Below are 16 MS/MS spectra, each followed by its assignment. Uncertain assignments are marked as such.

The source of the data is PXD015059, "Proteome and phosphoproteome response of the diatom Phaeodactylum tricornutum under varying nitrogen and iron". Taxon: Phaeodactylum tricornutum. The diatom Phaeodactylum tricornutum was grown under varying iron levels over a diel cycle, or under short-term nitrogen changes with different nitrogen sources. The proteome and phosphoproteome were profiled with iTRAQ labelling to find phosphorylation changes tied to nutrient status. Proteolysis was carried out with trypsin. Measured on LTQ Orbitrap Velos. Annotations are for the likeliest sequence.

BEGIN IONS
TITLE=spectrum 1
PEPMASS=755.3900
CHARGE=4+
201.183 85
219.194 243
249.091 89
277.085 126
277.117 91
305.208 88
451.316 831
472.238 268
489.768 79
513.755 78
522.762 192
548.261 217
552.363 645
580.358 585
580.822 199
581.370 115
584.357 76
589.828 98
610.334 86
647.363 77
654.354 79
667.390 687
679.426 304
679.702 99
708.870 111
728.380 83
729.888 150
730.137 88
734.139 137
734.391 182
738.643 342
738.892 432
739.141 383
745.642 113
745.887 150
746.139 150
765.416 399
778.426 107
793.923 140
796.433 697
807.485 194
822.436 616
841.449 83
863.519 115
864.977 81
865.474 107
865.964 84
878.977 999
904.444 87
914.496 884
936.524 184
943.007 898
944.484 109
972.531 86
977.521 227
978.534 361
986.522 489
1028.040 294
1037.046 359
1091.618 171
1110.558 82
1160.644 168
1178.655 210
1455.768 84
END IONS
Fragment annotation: y1 +K(itraq8) 451.316, y2 +T 552.363, y3 +D 667.390, y4 +E 796.433, y5^2+ +M(ox) 472.238, y6^2+ +T 522.762, y17^2+ 1028.040, b3 +(itraq8)-NEV 647.363, b10^2+ 708.870, b11^2+ +I 765.416, b12^2+ +G 793.923, b13^2+ +G 822.436, b14^2+ +I 878.977, b15^2+ +A 914.496, b16^2+ +G 943.007, b17^2+ +S 986.522, b18^2+ +T 1037.046, b19^2+ +M(ox) 1110.558, y4-H2O 778.426, y6-H2O^2+ 513.755, b17-H2O^2+ 977.521, prec-CH4SO^4+ 738.643, internal-TM(ox) 249.091, internal-M(ox)E 277.085, prec-CH4SO^4+ isotope 738.892, prec-CH4SO^4+ 2nd isotope 739.141
What it could be:
1) (itraq8)-NEVNEAADRIIGGIAGSTM(ox)EDTK(itraq8) selected as M+3 [99%]

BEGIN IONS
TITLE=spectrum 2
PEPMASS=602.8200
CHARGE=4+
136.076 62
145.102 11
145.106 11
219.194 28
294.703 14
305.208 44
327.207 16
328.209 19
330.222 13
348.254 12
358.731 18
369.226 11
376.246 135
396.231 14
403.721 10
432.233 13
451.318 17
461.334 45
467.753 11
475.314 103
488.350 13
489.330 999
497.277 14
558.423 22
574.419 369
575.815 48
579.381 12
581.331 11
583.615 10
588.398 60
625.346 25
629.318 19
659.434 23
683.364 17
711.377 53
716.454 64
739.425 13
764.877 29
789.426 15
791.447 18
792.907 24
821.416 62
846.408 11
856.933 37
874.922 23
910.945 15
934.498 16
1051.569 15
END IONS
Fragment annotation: y14^2+ 874.922, y14^3+ 583.615, b2 +(itraq8)-VA 475.314, b3 +L 588.398, b4 +A 659.434, b12^2+ 789.426, imm(Y) 136.076, intact tag 305.208
What it could be:
1) (itraq8)-VALATFDVGHYVNHRTM(ox)R selected as M+1 [35%]

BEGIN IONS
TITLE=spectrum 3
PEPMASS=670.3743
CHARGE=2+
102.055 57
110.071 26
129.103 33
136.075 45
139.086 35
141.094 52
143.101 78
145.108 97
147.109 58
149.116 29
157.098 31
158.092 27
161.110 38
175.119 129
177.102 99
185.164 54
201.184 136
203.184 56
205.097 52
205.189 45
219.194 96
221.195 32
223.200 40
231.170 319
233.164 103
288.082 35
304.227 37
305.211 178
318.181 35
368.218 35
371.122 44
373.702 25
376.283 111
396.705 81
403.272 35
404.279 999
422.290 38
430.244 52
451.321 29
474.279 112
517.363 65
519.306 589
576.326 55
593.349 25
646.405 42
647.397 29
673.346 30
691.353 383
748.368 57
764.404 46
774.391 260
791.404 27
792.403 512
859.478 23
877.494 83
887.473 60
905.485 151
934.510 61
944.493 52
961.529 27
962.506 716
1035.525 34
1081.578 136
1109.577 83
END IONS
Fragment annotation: y2 +LV 231.170, b1 +(itraq8)-V 404.279, b2 +N(deam) 519.306, b3 +G 576.326, b4 +D 691.353, b5 +T 792.403, b6 +L 905.485, b7 +G 962.506, b8 +F 1109.577, b4-H2O 673.346, b5-H2O 774.391, b6-H2O 887.473, b7-H2O 944.493, a1 376.283, a5 764.404, a6 877.494, a7 934.510, a8 1081.578, internal-GF-CO 177.102, internal-GF 205.097, internal-N(deam)GD 288.082, internal-LGF 318.181, intact tag 305.211
What it could be:
1) (itraq8)-VN(deam)GDTLGFLV [99%]

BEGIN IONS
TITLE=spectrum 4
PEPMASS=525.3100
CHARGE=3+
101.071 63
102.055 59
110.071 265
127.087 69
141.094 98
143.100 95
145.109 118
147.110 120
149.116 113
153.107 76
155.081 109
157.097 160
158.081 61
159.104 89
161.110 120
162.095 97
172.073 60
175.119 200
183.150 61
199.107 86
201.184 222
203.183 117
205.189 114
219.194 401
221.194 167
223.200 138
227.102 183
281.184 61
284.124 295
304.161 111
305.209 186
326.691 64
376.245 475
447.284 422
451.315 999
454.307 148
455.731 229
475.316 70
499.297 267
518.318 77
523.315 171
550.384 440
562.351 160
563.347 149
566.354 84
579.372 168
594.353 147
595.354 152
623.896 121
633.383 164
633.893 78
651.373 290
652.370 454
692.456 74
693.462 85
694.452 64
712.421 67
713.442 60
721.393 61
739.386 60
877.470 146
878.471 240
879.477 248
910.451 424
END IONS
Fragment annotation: y1 +K(itraq8) 451.315, y2 +V 550.384, b1 +(itraq8)-A 376.245, b2 +F 523.315, b4 +ES 739.386, b6 +NG 910.451, imm(E) 102.055, intact tag 305.209
What it could be:
1) (itraq8)-AFESNGLVK(itraq8) selected as M+1 [98%]

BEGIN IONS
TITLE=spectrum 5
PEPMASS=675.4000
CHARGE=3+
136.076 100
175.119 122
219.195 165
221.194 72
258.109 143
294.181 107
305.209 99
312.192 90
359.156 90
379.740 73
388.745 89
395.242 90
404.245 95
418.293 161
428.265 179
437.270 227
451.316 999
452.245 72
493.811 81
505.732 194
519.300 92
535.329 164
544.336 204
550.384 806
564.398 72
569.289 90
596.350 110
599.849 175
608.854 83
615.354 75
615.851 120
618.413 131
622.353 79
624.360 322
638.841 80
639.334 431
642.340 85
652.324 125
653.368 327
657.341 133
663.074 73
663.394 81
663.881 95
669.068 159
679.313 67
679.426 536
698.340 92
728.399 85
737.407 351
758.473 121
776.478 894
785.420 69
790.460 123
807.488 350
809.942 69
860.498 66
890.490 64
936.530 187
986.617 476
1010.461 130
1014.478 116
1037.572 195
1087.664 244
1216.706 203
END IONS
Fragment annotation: y1 +K(itraq8) 451.316, y2 +V 550.384, y3 +E 679.426, y4 +Q 807.488, y4^2+ 404.245, y5 +E 936.530, y6 +T 1037.572, y6^2+ 519.300, y8^2+ +PL 624.360, b1 +(itraq8)-L 418.293, b3 +TV 618.413, b5 +GT 776.478, b7 +PL 986.617, b8 +T 1087.664, b9 +E 1216.706, y4-NH3 790.460, y4-H2O^2+ 395.242, y8-H2O^2+ 615.354, y8-NH3^2+ 615.851, b5-H2O 758.473, prec-H2O^3+ 669.068, internal-EQ 258.109, internal-TPL-H2O 294.181, internal-TPL 312.192, internal-TEQ 359.156, internal-PLTEQ 569.289
What it could be:
1) (itraq8)-LTVGTPLTEQEVK(itraq8) selected as M+1 [99%]

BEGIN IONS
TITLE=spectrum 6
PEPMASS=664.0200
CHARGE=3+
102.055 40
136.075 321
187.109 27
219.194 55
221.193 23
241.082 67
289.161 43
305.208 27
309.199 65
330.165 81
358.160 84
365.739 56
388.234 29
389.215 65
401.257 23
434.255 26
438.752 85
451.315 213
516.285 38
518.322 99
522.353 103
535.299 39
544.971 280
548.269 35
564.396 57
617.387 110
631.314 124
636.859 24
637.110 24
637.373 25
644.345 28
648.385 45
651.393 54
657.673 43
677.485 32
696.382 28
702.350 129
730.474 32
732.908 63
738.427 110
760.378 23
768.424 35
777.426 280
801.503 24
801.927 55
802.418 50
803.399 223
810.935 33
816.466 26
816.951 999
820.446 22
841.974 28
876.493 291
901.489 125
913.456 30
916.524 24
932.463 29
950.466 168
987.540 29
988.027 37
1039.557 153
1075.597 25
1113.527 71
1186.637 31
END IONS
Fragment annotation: y2 +NR 289.161, y4 +QV 516.285, y5 +D 631.314, y6 +A 702.350, y7 +T 803.399, y8 +F 950.466, y9 +Y 1113.527, b1 +(itraq8)-E 434.255, b2 +T 535.299, b3 +L 648.385, b4 +E 777.426, b5 +V 876.493, b6 +Y 1039.557, b7 +F 1186.637, y8-H2O 932.463, prec-H2O^3+ 657.673, imm(E) 102.055, imm(Y) 136.075
What it could be:
1) (itraq8)-ETLEVYFTADQVNR selected as M+1 [99%]

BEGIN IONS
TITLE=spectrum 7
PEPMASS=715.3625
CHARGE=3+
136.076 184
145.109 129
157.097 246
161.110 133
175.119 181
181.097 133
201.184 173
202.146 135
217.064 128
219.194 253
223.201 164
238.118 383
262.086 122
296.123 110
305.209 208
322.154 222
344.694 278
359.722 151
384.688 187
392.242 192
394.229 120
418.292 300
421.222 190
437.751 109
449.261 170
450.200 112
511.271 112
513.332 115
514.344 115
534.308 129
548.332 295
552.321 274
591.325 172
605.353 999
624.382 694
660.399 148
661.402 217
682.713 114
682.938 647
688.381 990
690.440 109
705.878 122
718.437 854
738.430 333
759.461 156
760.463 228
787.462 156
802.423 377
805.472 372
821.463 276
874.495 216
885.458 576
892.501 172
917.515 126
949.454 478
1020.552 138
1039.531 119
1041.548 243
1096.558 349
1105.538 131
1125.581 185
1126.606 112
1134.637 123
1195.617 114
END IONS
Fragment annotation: y1 +R 175.119, y8 949.454, y10 +GV 1105.538, b1 +(itraq8)-S 392.242, b2 +G 449.261, b3 +V 548.332, b4 +G 605.353, b5 +I 718.437, b6 +S 805.472, b7 +S 892.501, b8 +M(ox) 1039.531, b9 +G 1096.558, b10 +V 1195.617, b6-H2O 787.462, b7-H2O 874.495, a5 690.440, intact tag 305.209
What it could be:
1) (itraq8)-SGVGISSM(ox)GVMNPGLVM(diox)R [55%]
2) (itraq8)-SGVGISSM(ox)GVM(diox)NPGLVMR [35%]

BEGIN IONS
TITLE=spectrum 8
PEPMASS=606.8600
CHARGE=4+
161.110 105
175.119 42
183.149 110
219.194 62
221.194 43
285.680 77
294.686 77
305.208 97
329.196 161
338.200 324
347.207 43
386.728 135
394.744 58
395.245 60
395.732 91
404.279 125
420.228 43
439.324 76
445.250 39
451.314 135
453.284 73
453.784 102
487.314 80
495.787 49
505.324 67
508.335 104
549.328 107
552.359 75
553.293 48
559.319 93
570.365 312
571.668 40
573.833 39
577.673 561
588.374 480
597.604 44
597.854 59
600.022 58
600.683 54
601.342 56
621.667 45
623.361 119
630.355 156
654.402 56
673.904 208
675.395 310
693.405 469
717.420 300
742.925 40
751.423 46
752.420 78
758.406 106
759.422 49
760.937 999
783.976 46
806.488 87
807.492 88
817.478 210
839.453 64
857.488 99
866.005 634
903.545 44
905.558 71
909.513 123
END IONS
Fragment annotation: y1 +R 175.119, y5 559.319, y6 +A 630.355, y7 +Q 758.406, y8 +V 857.488, y10^2+ +GK(itraq8) 673.904, y11^2+ +S 717.420, y12^2+ +S 760.937, y13^2+ +I 817.478, y14^2+ +P 866.005, y14^3+ 577.673, y15^2+ +S 909.513, b1 +(itraq8)-V 404.279, b2 +T 505.324, b4 +TS 693.405, b6 +PI 903.545, b10^2+ 783.976, y12-NH3^2+ 752.420, b2-H2O 487.314, b4-H2O 675.395
What it could be:
1) (itraq8)-VTTSPISSGK(itraq8)VQAGEVVR selected as M+1 [99%]

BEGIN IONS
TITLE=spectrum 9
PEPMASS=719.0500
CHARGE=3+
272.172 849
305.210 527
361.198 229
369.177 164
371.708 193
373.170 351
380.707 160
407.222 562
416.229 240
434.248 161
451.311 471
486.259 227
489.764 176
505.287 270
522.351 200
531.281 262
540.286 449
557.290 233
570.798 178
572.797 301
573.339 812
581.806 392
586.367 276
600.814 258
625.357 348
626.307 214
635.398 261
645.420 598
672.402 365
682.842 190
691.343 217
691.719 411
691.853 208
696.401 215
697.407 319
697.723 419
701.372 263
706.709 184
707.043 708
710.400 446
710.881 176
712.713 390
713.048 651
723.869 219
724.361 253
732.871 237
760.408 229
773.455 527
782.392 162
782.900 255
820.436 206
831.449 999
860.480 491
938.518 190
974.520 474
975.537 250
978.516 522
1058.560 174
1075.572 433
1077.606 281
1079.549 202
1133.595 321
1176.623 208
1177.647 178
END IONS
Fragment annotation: y2 +PR 272.172, y5 +TSI 573.339, y6 +V 672.402, y7 +T 773.455, y8 +S 860.480, y9 +N 974.520, y10 +T 1075.572, y11 +T 1176.623, b1 +(itraq8)-E 434.248, b2 +A 505.287, b5 +PAS 760.408, b6 +A 831.449, b7 +F 978.516, b8 +T 1079.549, y10-NH3 1058.560, y14-NH3^2+ 732.871, prec-H2O^3+ 712.713, prec-NH3^3+ 713.048, intact tag 305.210
What it could be:
1) (itraq8)-EAPASAFTTNSTVTSIPR selected as M+1 [99%]

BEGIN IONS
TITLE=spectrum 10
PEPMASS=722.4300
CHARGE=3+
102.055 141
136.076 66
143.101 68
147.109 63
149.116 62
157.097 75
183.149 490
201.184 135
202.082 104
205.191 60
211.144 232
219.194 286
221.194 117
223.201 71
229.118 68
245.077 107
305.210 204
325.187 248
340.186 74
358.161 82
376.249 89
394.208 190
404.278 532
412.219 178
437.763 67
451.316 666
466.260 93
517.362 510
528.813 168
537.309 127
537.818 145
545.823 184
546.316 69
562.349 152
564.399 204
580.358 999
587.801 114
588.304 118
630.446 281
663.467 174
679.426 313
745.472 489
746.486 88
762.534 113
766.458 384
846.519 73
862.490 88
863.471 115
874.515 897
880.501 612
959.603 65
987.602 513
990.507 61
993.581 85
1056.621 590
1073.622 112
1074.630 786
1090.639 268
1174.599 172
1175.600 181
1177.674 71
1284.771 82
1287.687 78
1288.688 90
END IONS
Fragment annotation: y1 +K(itraq8) 451.316, y2 +E 580.358, y3 +V 679.426, y4 +S 766.458, y5 +N 880.501, y6 +I 993.581, y7 +P 1090.639, y7^2+ 545.823, y8 +S 1177.674, b1 +(itraq8)-V 404.278, b2 +I 517.362, b3 +L 630.446, b4 +D 745.472, b5 +E 874.515, b6 +L 987.602, b7 +S 1074.630, b9 +PI 1284.771, y2-H2O 562.349, y5-H2O 862.490, y5-NH3 863.471, y7-NH3^2+ 537.309, b7-H2O 1056.621, a5 846.519, a6 959.603, internal-PI-CO 183.149, internal-NS 202.082, internal-PI 211.144, internal-LD 229.118, internal-DE 245.077, internal-PIN 325.187, internal-LDE 358.161, internal-SPIN 412.219, imm(E) 102.055, intact tag 305.210
What it could be:
1) (itraq8)-VILDELSPINSVEK(itraq8) selected as M+1 [99%]

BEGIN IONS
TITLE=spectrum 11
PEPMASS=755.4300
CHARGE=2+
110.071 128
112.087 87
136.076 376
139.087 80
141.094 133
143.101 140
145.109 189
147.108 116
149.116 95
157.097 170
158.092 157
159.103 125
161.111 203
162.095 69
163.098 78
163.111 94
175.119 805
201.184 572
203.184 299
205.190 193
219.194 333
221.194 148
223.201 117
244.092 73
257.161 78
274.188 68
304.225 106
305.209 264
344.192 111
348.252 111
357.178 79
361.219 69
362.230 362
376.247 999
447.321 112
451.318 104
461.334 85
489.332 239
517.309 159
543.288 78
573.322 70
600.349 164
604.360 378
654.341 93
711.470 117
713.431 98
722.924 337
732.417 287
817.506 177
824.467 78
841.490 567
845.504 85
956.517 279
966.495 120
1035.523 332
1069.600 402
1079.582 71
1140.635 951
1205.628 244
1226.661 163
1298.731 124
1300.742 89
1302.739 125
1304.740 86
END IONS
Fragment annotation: y1 +R 175.119, y2 +V 274.188, y3 +S 361.219, y5 +GV 517.309, b1 +(itraq8)-A 376.247, b2 +I 489.332, b3 +D 604.360, b4 +Q 732.417, b5 +I 845.504, y1-NH3 158.092, y2-NH3 257.161, y3-NH3 344.192, y6-CH4SO 600.349, y7-CH4SO 713.431, y8-CH4SO 841.490, y9-CH4SO 956.517, y10-CH4SO 1069.600, a1 348.252, a2 461.334, a5 817.506, prec-CH4SO^2+ 722.924, internal-IDQ 357.178, imm(R-NH3) 112.087
What it could be:
1) (itraq8)-AIDQIM(ox)GVSVR selected as M+1 [99%]

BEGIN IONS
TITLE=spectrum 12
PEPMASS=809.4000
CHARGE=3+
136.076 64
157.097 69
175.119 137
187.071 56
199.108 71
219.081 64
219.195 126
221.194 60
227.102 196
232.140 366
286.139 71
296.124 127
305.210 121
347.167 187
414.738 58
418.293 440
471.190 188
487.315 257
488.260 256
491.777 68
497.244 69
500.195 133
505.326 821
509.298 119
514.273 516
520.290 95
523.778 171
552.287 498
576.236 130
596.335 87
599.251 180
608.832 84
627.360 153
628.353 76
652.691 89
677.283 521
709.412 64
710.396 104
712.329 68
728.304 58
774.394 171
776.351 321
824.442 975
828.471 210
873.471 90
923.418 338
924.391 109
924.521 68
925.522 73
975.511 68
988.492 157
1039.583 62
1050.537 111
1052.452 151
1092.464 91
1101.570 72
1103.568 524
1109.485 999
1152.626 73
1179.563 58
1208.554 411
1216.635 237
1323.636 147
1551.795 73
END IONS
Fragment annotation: y1 +R 175.119, y2 +G 232.140, y3 +D 347.167, y5 +ND 576.236, y6 +T 677.283, y7 +V 776.351, y8 +F 923.418, y9 +E 1052.452, y10 +G 1109.485, y11 +V 1208.554, b1 +(itraq8)-L 418.293, b2 +S 505.326, b5 +PPE 828.471, b6 +M(ox) 975.511, b8 +AG 1103.568, y10-NH3 1092.464, b2-H2O 487.315, internal-VG 157.097, internal-GE 187.071, internal-PE-CO 199.108, internal-M(ox)A 219.081, internal-PE 227.102, internal-VGE 286.139, internal-PPEM(ox) 471.190, internal-PPEM(ox)AG 599.251, intact tag 305.210
What it could be:
1) (itraq8)-LSPPEM(ox)AGLVGEFVTNDDGR selected as M+2 [99%]

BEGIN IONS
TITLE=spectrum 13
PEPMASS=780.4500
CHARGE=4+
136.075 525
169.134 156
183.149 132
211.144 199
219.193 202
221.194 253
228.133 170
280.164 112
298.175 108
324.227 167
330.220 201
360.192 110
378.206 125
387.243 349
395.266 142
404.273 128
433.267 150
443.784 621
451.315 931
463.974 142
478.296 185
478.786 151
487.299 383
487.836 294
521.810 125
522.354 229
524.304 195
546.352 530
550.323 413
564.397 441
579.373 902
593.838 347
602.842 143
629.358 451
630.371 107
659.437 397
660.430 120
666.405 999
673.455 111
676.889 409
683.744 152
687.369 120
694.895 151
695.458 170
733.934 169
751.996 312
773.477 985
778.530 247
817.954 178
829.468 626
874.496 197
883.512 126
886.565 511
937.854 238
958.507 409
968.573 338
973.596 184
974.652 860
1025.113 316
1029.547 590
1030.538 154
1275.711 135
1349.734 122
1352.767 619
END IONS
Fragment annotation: y1 +K(itraq8) 451.315, y2 +A 522.354, y3 +G 579.373, y4 +S 666.405, y5 +Y 829.468, y6 +E 958.507, y7 +A 1029.547, y10 +PLL 1352.767, y10^2+ 676.889, b2 +(itraq8)-GA 433.267, b3 +I 546.352, b4 +I 659.437, b5 +N 773.477, b6 +I 886.565, b7 +S 973.596, b11 1275.711, internal-LP-CO 183.149, internal-LP 211.144, internal-IN 228.133, internal-LPL 324.227, internal-PLLA 395.266, internal-PLLAE 524.304, internal-PLLAEY 687.369, imm(Y) 136.075
What it could be:
1) (itraq8)-GAIINISSGSALYTLPLLAEYSGAK(itraq8) selected as M+1 [99%]

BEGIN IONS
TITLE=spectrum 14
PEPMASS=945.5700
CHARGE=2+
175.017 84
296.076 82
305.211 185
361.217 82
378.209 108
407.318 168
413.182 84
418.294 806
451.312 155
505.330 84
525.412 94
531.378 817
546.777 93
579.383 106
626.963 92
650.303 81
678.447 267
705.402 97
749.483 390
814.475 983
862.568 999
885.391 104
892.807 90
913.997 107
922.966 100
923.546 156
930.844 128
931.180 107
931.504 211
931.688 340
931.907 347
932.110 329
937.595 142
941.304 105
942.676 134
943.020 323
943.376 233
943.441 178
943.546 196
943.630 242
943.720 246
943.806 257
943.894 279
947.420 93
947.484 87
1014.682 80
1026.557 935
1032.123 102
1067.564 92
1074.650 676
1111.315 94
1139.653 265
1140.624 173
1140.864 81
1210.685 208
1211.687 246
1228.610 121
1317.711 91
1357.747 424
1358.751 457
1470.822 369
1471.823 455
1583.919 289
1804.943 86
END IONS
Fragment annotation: y3 +SVR 361.217, y8 814.475, y10 +PD 1026.557, y11 +L 1139.653, y12 +A 1210.685, y13 +F 1357.747, y14 +I 1470.822, b1 +(itraq8)-L 418.294, b2 +I 531.378, b3 +F 678.447, b4 +A 749.483, b5 +L 862.568, b7 +PD 1074.650, intact tag 305.211, y12 isotope 1211.687, y13 isotope 1358.751, y14 isotope 1471.823
What it could be:
1) (itraq8)-LIFALPDGPSIVSVR selected as M+2 [99%]

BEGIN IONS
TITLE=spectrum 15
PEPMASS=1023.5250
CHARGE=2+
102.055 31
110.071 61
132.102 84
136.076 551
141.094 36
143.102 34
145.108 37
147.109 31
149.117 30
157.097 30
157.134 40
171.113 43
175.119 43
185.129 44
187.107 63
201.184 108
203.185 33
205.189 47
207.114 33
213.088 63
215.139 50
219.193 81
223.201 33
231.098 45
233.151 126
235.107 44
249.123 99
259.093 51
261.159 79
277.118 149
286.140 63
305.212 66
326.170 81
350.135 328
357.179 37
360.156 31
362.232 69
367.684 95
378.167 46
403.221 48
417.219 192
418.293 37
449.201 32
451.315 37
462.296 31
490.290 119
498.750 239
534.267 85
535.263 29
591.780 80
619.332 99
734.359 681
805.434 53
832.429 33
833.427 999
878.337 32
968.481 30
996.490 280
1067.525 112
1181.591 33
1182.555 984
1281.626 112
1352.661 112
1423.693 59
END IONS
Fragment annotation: y1 +L 132.102, y2 +T 233.151, b1 +(itraq8)-G 362.232, b2 +Q 490.290, b3 +E 619.332, b4 +D 734.359, b5 +V 833.427, b6 +Y 996.490, b7 +A 1067.525, b8 +D 1182.555, b9 +V 1281.626, b10 +A 1352.661, b11 +A 1423.693, y2-H2O 215.139, a2 462.296, a5 805.434, internal-AL-CO 157.134, internal-VA 171.113, internal-AL 185.129, internal-YA-CO 207.114, internal-ET-H2O 213.088, internal-ET 231.098, internal-YA 235.107, internal-FE-CO 249.123, internal-LF 261.159, internal-FE 277.118, internal-ADV 286.140, internal-YAD 350.135, internal-DVY 378.167, internal-DVYA 449.201, imm(E) 102.055, imm(Y) 136.076, intact tag 305.212
What it could be:
1) (itraq8)-GQEDVYADVAALFETL selected as M+1 [99%]

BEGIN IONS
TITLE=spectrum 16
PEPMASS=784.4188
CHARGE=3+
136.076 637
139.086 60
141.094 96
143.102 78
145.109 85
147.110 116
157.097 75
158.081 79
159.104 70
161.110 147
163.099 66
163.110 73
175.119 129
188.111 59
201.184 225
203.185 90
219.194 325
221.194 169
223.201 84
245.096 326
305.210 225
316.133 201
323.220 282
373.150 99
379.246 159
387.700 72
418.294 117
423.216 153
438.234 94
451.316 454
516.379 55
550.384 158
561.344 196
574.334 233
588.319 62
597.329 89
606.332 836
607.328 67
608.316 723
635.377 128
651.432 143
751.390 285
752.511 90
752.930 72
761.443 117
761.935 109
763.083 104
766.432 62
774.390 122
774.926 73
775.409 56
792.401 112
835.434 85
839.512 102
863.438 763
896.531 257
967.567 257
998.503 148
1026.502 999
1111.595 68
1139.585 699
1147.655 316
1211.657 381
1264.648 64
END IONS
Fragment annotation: y1 +K(itraq8) 451.316, y2 +V 550.384, y3 +T 651.432, y5 +ST 839.512, y6 +G 896.531, y7 +A 967.567, y9 +PM(ox) 1211.657, y9^2+ 606.332, b3 +(itraq8)-STD 608.316, b5 +PS 792.401, b6 +A 863.438, b7 +Y 1026.502, b8 +I 1139.585, y9-CH4SO 1147.655, y9-CH4SO^2+ 574.334, y9-H2O^2+ 597.329, b5-H2O 774.390, a7 998.503, a8 1111.595, internal-PM(ox) 245.096, internal-PM(ox)A 316.133, internal-PM(ox)AG 373.150, imm(Y) 136.076, intact tag 305.210
What it could be:
1) (itraq8)-STDPSAYIPM(ox)AGSTTVK(itraq8) selected as M+1 [90%]
2) (itraq8)-STDPSAYIP(ox)MAGSTTVK(itraq8) selected as M+1 [5%]